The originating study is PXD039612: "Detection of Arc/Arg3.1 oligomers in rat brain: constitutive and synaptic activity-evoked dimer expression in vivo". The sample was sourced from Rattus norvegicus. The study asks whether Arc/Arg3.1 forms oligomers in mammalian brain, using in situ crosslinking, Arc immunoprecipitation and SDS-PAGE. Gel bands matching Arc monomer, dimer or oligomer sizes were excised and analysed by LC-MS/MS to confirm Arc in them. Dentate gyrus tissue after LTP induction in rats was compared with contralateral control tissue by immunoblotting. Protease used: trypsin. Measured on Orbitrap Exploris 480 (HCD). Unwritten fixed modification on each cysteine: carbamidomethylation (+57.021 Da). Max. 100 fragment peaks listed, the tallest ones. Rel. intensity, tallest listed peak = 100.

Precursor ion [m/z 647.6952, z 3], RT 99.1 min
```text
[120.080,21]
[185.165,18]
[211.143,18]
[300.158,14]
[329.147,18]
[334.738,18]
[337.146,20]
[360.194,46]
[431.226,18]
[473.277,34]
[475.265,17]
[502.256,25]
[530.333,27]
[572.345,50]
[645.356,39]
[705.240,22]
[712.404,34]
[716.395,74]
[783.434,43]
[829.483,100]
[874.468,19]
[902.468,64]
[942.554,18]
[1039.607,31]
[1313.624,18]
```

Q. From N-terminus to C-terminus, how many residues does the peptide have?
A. It contains 19 residues.

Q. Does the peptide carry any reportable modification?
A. Yes. On the peptide: oxidation on M3.

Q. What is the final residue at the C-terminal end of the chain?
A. Residue: lysine (K).

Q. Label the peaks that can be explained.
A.
| m/z | ion |
|---|---|
| 185.165 | a2 |
| 211.143 | internal PL |
| 329.147 | internal ADAA |
| 360.194 | b3 |
| 473.277 | b4 |
| 530.333 | y6 |
| 572.345 | b5 |
| 645.356 | y7 |
| 716.395 | y8 |
| 829.483 | y9 |
| 874.468 | a8 |
| 902.468 | b8 |
| 942.554 | y10 |
| 1039.607 | y11 |

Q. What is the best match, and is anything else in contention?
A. IVM[Oxidation]LVSENPLLADAAALGK 0.99

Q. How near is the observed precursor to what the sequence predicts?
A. The error is -0.8 ppm relative to the theoretical m/z of 647.6957.

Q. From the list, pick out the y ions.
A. y6, y7, y8, y9, y10 and y11.

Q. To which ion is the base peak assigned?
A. The peak at m/z 829.483 is the ion y9, which here means the last 9 residues (LADAAALGK), charge 1+.